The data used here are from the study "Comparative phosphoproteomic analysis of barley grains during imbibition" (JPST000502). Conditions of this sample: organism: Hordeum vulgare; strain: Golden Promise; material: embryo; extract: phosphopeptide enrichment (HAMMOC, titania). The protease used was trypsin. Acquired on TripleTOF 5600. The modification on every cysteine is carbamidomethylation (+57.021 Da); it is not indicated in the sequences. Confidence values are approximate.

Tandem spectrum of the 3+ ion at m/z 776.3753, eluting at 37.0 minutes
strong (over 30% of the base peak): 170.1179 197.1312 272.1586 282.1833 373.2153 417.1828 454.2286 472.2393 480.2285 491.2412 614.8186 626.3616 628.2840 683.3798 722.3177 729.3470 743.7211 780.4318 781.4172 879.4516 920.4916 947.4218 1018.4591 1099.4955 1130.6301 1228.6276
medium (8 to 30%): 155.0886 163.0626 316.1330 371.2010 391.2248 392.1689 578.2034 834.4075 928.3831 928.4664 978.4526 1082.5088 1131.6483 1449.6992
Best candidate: EIQTPNPM[Oxidation]ATPLAS[Phospho]PGPGVTPR
ID confidence: very likely
Mods: oxidation on M8 and phosphorylation on S14; Monoisotopic mass: 2326.1028 Da; Explained intensity: 58%; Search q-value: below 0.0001; Order taken from the database: E1-T4, P5-T10, P11-L12, P17-V19, T20-R22
Annotated peaks: y8 at 780.4318 | y12-H3PO4 at 1130.6301 | y12 at 1228.6276 | b4 at 472.2393 | y3 at 373.2153 | b10 at 1099.4955 | y10-H3PO4 at 920.4916 | y18-H3PO4++ at 879.4516 | y7 at 683.3798 | y12++ at 614.8186 | y6 at 626.3616 | y10 at 1018.4591 | b4-H2O at 454.2286 | prec-H3PO4+++ at 743.7211 | y9 at 947.4218 | int PM[Oxidation]A at 316.1330 | b14-H3PO4 at 1449.6992